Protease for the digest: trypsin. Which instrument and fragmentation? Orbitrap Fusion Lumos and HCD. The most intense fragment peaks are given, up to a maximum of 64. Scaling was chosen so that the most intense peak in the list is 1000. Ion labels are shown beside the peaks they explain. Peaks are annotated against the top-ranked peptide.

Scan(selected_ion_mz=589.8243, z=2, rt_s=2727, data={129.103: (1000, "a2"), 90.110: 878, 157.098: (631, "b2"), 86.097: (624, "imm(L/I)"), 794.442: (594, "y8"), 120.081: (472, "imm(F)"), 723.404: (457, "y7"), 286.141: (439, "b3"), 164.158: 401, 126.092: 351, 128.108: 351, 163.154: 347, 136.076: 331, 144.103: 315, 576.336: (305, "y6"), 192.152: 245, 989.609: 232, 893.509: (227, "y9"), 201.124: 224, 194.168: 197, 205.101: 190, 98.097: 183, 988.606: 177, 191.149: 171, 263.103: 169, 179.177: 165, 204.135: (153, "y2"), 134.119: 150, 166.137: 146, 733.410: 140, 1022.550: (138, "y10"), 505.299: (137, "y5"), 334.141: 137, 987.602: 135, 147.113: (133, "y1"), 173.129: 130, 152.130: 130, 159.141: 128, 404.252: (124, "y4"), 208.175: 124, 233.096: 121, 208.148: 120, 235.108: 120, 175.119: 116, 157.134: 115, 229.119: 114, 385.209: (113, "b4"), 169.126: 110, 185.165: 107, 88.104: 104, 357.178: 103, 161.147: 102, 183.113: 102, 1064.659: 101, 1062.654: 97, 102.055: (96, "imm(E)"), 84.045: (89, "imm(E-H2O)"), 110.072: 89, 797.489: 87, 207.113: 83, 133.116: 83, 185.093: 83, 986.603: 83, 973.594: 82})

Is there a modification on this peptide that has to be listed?
No, nothing to report.

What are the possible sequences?
GVEVAFATSLGK [very strong]

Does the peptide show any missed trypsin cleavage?
None were missed.

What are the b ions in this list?
b2, b3 and b4.

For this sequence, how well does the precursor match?
The error is -0.2 ppm relative to the theoretical m/z of 589.8244.